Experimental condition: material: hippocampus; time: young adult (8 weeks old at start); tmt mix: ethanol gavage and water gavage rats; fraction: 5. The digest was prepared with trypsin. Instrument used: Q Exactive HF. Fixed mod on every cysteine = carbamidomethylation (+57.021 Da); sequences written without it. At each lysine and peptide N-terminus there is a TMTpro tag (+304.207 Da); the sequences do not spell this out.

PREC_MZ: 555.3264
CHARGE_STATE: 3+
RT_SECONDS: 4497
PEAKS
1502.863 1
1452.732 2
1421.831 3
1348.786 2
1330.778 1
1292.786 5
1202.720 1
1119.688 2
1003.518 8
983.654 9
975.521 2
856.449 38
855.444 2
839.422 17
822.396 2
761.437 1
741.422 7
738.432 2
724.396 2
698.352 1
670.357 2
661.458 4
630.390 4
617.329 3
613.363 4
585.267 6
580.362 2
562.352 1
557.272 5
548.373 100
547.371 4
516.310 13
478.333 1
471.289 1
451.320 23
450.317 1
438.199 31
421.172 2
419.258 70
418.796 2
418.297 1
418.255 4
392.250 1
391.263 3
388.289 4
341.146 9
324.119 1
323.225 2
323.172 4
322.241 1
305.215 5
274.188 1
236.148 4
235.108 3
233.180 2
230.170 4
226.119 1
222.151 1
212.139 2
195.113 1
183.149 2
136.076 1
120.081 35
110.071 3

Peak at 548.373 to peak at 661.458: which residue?
That is a gap of 113.085, so it matches leucine or isoleucine (L/I) (residue mass 113.084).

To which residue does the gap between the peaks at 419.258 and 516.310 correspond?
The gap equals 97.052 and corresponds to proline (P), which has a residue mass of 97.053.

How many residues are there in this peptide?
A total of 9 residues.

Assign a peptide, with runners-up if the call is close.
NPPQDFLPK (0.99)

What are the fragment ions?
imm(F) 120.08 | int(PP) 195.11 | int(PQ) 226.12 | tag ion 305.22 | int(PPQ) 323.17 | int(PQD) 341.15 | a1 391.26 | b1 419.26 | int(PPQD) 438.20 | y1 451.32 | b2 516.31 | y2 548.37 | int(PPQDF) 585.27 | b3 613.36 | y3 661.46 | int(PPQDFL) 698.35 | b4-NH3 724.40 | b4 741.42 | b5-NH3 839.42 | b5 856.45 | a6 975.52 | b6 1003.52